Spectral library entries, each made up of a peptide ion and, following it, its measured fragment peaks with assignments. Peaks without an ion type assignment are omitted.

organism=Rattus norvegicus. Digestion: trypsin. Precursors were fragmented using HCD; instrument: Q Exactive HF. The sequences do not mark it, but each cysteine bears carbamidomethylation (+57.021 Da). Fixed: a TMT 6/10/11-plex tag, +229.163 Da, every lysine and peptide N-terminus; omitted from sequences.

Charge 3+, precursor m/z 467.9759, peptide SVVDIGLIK
143.118 <9> <internal-IG-CO>
171.113 <4> <internal-IG>
201.123 <2> <internal-DI-CO>
215.102 <2> <internal-VD>
229.119 <1> <internal-DI>
230.171 <12> <whole tag>
245.184 <4> <y2++>
286.141 <1> <internal-DIG>
317.203 <4> <b1>
359.252 <2> <y1-NH3>
376.276 <100> <y1>
388.275 <2> <a2>
416.271 <13> <b2>
489.360 <78> <y2>
515.340 <11> <b3>
602.445 <11> <y3>
630.367 <88> <b4>
659.467 <21> <y4>
715.457 <2> <a5>
743.451 <10> <b5>
782.462 <2> <b6-H2O>
800.473 <61> <b6>
885.563 <3> <a7>
913.557 <10> <b7>
Assignment confidence: confident, 99%

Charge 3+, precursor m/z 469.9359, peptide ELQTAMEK
101.072 <9> <imm Q>
102.055 <11> <imm E>
104.053 <21> <imm M>
230.171 <56> <whole tag>
318.683 <9> <y3++>
359.212 <29> <b1>
376.276 <100> <y1>
444.303 <11> <a2>
472.298 <62> <b2>
487.307 <10> <y2-H2O>
505.319 <54> <y2>
600.356 <27> <b3>
636.359 <62> <y3>
683.394 <19> <b4-H2O>
701.404 <19> <b4>
707.400 <8> <y4>
772.442 <16> <b5>
Assignment confidence: confident, 99%